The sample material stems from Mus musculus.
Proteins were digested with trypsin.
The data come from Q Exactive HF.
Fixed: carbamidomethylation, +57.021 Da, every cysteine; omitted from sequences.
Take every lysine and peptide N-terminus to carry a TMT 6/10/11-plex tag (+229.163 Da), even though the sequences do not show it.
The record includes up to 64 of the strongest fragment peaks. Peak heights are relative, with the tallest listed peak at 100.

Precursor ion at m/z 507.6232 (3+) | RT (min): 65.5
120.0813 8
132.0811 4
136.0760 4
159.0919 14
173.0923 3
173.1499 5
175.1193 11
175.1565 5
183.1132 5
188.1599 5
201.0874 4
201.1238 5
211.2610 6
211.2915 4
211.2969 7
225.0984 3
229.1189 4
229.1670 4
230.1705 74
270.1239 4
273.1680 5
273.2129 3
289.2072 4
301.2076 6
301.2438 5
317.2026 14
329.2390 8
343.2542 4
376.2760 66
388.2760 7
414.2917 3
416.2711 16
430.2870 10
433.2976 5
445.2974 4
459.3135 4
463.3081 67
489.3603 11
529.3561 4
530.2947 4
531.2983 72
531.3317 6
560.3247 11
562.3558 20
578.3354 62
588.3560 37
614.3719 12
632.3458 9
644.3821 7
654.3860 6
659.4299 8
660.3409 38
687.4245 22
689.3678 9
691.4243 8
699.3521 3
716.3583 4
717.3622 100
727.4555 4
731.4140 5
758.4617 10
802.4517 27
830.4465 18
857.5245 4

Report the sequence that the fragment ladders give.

With a charge of 3+, the precursor at m/z 507.6232 amounts to 1519.848 Da as a neutral molecule.

y-ion series, C-terminus onward, starting at 19.018 (water plus a proton):
y1 376.2760: +357.2582 = K(+229.16)
y2 463.3081: +87.0321 = S
y3 578.3354: +115.0273 = D
y4 691.4243: +113.0889 = L/I
Taking the last y ion from MH+ leaves 829.43 = an unread stretch

b-ion series, N-terminus onward, starting at 1.007 (a proton):
b1 317.2026: +316.1953 = S with the terminal +229.16
b2 416.2711: +99.0685 = V
b3 531.2983: +115.0272 = D
b4 660.3409: +129.0426 = E
b5 717.3622: +57.0213 = G
b6 830.4465: +113.0843 = L/I

Peptide matched to the spectrum: SVDEGLLDSK, computed mass 1519.850 Da. The mass differences alone cannot distinguish L from I.

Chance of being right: 0.99
Assigned peaks: {"201.1238": "internal LD-CO", "229.1189": "internal LD", "230.1705": "tag ion", "289.2072": "a1", "317.2026": "b1", "376.2760": "y1", "388.2760": "a2", "416.2711": "b2", "445.2974": "y2-H2O", "463.3081": "y2", "531.2983": "b3", "560.3247": "y3-H2O", "578.3354": "y3", "632.3458": "a4", "660.3409": "b4", "689.3678": "a5", "691.4243": "y4", "699.3521": "b5-H2O", "717.3622": "b5", "802.4517": "a6", "830.4465": "b6"}